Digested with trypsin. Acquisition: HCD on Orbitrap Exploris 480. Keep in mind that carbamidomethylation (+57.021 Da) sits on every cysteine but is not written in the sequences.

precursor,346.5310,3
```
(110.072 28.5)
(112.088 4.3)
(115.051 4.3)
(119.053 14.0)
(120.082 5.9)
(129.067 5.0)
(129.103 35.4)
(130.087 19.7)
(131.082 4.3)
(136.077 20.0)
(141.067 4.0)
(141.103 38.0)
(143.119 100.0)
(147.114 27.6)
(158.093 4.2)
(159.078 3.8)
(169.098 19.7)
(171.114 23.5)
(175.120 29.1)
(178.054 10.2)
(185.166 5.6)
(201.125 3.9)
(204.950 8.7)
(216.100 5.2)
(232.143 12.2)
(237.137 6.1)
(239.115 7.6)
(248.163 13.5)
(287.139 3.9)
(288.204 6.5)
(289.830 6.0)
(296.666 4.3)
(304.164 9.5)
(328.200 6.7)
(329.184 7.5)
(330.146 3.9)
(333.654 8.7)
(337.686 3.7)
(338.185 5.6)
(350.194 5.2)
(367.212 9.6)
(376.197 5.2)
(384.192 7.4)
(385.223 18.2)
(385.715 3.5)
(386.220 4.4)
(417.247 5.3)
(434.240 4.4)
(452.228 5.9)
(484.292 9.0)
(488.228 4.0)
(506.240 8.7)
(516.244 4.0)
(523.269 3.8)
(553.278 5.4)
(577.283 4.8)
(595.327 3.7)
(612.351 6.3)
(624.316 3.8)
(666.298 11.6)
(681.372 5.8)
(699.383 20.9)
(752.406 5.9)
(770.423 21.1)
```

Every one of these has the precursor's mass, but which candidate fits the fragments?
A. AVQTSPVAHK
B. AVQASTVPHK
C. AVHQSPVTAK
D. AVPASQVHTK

D

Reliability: 0.99
Assignments: 147.11 is y(1); 248.16 is y(2); 385.22 is y(3); 484.29 is y(4); 612.35 is y(5); 699.38 is y(6); 350.19 is y(6) 2+; 770.42 is y(7); 385.72 is y(7) 2+; 434.24 is y(8) 2+; 289.83 is y(8) 3+; 171.11 is b(2); 129.10 is y(1)-H2O; 130.09 is y(1)-NH3; 367.21 is y(3)-H2O; 595.33 is y(5)-NH3; 681.37 is y(6)-H2O; 752.41 is y(7)-H2O; 143.12 is a(2); 131.08 is internal-AS-CO; 141.07 is internal-AS-H2O; 141.10 is internal-PA-CO; 159.08 is internal-AS; 169.10 is internal-PA; 216.10 is internal-SQ; 237.14 is internal-VH; 239.12 is internal-HT; 287.14 is internal-ASQ; 338.19 is internal-VHT; 384.19 is internal-PASQ; 452.23 is internal-SQVH; 110.07 is immonium H